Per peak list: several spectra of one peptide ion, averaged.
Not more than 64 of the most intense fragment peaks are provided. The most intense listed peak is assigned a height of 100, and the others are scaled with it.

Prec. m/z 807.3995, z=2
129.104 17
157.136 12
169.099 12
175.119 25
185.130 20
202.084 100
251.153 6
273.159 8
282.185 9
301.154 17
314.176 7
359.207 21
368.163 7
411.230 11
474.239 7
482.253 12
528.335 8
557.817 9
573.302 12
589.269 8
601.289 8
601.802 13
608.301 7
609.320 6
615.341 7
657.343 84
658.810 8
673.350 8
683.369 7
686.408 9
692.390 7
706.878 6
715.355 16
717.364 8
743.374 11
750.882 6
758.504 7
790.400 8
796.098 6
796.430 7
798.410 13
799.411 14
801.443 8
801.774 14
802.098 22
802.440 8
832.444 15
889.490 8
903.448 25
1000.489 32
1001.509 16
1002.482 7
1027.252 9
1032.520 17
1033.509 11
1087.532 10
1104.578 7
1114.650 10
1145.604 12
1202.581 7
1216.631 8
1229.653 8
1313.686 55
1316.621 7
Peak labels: [(157.136, "a2"), (175.119, "y1"), (185.130, "b2"), (359.207, "y3"), (474.239, "y4"), (589.269, "y5"), (601.289, "y10++"), (658.810, "y11++"), (715.355, "y12++"), (717.364, "y6"), (750.882, "y13++"), (798.410, "parent-H2O++"), (903.448, "y7"), (1000.489, "y8"), (1001.509, "y8 isotope"), (1087.532, "y9"), (1316.621, "y11")]
Top candidate: IALDNSPWKDDSPR
Est. probability: 99%
Mods: none
Theoretical neutral mass: 1612.7845 Da
Order not shown by the fragments: S12-P13

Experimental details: The sample was taken from Escherichia coli. Fragmentation = HCD.